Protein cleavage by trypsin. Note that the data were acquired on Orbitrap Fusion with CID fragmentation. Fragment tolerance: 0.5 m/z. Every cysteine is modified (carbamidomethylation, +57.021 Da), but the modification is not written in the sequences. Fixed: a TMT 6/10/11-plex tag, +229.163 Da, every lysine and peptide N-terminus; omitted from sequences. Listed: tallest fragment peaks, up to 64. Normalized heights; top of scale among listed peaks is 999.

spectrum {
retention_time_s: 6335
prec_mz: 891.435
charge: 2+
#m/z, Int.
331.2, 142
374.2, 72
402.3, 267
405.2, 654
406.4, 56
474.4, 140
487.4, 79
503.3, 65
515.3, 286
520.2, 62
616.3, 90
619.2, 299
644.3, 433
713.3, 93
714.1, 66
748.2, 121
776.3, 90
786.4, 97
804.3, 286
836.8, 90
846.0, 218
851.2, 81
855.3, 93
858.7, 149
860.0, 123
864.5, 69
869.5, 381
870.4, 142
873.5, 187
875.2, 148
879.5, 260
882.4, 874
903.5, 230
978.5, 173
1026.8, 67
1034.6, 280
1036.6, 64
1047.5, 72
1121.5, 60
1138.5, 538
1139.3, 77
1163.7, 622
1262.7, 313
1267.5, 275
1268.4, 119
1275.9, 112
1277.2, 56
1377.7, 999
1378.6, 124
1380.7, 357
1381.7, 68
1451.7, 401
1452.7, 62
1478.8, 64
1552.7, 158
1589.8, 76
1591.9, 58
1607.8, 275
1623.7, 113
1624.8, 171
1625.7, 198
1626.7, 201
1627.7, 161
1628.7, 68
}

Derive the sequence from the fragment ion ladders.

A precursor at m/z 891.435 with charge 2+ means a neutral mass of 1780.855 Da.

Here is the y series, read from the C-terminus and starting from water plus a proton (19.018):
y? 405.2: +386.2 = a stretch that the mass alone does not identify
y? 520.2: +115.0 = D
y? 619.2: +99.0 = V
y? 879.5: +260.3 = possibly E + M, or F + L/I, or L/I + M(+15.99), or P + Y (order not shown)
y? 978.5: +99.0 = V
y? 1138.5: +160.0 = C(+57.02)
y? 1267.5: +129.0 = E
y? 1380.7: +113.2 = L/I
y? 1451.7: +71.0 = A
Interval from the last y ion to the full peptide (MH+): 330.2 = T with the terminal +229.16

b ladder, starting at 1.007 for a proton, read from the N-terminus:
b1 331.2: +330.2 = T with the terminal +229.16
b2 402.3: +71.1 = A
b3 515.3: +113.0 = L/I
b4 644.3: +129.0 = E
b6 903.5: +259.2 = possibly C(+57.02) + V, or M + Q (order not shown)
b7 1034.6: +131.1 = M
b8 1163.7: +129.1 = E
b9 1262.7: +99.0 = V
b10 1377.7: +115.0 = D
b11 1478.8: +101.1 = T
b12 1607.8: +129.0 = E
MH+ less water exceeds the last b ion by 156.1, corresponding to R

The peptide comes out as TALECVMEVDTER, calculated mass 1780.854 Da. The ladders do not distinguish L from I.

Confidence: 99%
Labelled peaks: b1 = 331.2; a2 = 374.2; b2 = 402.3; y3 = 405.2; a3 = 487.4; y4-NH3 = 503.3; b3 = 515.3; y4 = 520.2; y5 = 619.2; b4 = 644.3; b5-H2O = 786.4; y7 = 879.5; prec-H2O++ = 882.4; b6 = 903.5; y8 = 978.5; b7 = 1034.6; y9-NH3 = 1121.5; y9 = 1138.5; y9 M+1 = 1139.3; b8 = 1163.7; b9 = 1262.7; y10 = 1267.5; y10 M+1 = 1268.4; b10 = 1377.7; b10 M+1 = 1378.6; y11 = 1380.7; y11 M+1 = 1381.7; y12 = 1451.7; y12 M+1 = 1452.7; b11 = 1478.8; b12-H2O = 1589.8; b12 = 1607.8